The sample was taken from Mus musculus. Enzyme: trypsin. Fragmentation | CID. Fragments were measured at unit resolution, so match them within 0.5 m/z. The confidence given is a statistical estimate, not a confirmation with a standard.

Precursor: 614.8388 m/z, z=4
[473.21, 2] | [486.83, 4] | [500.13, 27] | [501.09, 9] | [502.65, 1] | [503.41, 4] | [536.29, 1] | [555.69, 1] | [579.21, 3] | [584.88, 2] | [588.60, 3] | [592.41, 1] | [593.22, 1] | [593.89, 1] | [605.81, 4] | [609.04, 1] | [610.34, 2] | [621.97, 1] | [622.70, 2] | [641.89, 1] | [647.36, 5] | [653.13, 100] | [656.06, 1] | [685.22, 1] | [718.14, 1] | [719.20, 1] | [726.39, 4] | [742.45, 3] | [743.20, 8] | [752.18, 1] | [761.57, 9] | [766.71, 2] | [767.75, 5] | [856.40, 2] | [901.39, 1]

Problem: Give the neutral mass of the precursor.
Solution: 2455.326 Da, obtained as 4 × (m/z − 1.00728).

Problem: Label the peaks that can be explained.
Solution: 500.13: y4, 486.83: y6++, 726.39: y10++, 856.40: y12++, 503.41: b6++, 584.88: b7++, 743.20: b10++, 653.13: b12+++, 761.57: b15+++, 501.09: y4 M+1

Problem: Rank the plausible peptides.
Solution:
* [TMT6plex]-RPYVFIYNSDK[TMT6plex]DPVER - 99%